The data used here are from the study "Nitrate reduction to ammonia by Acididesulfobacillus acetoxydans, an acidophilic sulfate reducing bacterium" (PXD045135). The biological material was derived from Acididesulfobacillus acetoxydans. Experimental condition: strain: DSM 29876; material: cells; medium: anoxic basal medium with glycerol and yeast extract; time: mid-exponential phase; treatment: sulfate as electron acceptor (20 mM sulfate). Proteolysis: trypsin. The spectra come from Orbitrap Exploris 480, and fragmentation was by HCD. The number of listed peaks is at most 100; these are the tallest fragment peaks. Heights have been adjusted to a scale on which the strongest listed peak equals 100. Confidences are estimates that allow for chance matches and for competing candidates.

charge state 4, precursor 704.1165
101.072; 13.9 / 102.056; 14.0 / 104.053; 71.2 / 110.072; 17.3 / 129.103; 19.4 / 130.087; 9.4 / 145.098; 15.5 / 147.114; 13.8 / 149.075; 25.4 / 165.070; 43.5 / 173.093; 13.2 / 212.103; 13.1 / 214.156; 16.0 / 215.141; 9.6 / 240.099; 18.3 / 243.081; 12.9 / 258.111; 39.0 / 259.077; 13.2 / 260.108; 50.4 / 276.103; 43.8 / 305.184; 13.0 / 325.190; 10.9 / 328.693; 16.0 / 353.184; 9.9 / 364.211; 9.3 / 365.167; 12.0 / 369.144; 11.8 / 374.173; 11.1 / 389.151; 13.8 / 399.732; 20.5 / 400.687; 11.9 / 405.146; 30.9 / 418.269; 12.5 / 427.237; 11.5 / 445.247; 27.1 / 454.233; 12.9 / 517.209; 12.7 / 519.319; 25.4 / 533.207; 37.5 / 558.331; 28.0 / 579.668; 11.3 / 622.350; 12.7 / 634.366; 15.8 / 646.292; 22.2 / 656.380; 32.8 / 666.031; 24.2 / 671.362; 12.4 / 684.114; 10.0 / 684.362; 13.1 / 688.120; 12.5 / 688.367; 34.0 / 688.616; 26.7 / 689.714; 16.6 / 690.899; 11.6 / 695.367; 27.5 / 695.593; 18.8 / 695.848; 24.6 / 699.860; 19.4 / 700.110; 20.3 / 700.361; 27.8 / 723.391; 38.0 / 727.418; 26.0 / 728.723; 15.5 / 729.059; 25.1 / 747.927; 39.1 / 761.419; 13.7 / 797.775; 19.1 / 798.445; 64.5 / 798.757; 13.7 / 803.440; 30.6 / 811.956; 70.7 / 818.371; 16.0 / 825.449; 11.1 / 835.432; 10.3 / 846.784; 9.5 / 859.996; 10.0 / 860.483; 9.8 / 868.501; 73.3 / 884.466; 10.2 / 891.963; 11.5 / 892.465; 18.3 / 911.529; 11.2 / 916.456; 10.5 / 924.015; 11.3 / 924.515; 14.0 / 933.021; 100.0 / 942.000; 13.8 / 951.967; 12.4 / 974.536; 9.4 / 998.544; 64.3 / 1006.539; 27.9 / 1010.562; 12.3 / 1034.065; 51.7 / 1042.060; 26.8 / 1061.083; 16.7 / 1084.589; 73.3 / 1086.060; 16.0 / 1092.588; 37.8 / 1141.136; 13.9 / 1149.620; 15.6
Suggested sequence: M(ox)QEQITAMELQNLREAIAAHTLSAK [firm]
Theoretical neutral mass: 2812.4211 Da | Precursor error: +5.6 ppm | Bonds covered: 21 of 24 | From protein: Ferritin-related protein (DEACI_2869, A0A8S0XC94) | Protein's organism: Acididesulfobacillus acetoxydans | Observed mass: 2812.437 Da
Fragment ions:
- y1, 147.114
- y3, 305.184
- y4, 418.269
- y5, 519.319
- y6, 656.380
- y6^2+, 328.693
- y7, 727.418
- y7^2+, 364.211
- y8, 798.445
- y8^2+, 399.732
- y9, 911.529
- y12^2+, 634.366
- y13^2+, 690.899
- y14^2+, 747.927
- y15^2+, 811.956
- y16^2+, 868.501
- y17^2+, 933.021
- y17^3+, 622.350
- y18^2+, 998.544
- y18^3+, 666.031
- y19^2+, 1034.065
- y19^3+, 689.714
- y20^2+, 1084.589
- y20^3+, 723.391
- y21^2+, 1141.136
- y23^3+, 846.784
- b2, 276.103
- b3, 405.146
- b4, 533.207
- b5, 646.292
- b7, 818.371
- b15^2+, 916.456
- b16^2+, 951.967
- y1-H2O, 129.103
- y1-NH3, 130.087
- y15-NH3^2+, 803.440
- y16-NH3^2+, 859.996
- y17-H2O^2+, 924.015
- y17-NH3^2+, 924.515
- b2-CH4SO, 212.103
- b2-NH3, 259.077
- precursor-CH4SO^4+, 688.120
- precursor-NH3^4+, 699.860
- internal TA-CO, 145.098
- internal TA, 173.093
- internal IT, 215.141
- internal QE-H2O, 240.099
- internal QE, 258.111
- Imm-Q, 101.072
- Imm-E, 102.056
- Imm-M, 104.053
- Imm-H, 110.072
- precursor-CH4SO^4+ isotope, 688.367
- precursor-CH4SO^4+ 2nd isotope, 688.616
- precursor-NH3^4+ isotope, 700.110
- precursor-NH3^4+ 2nd isotope, 700.361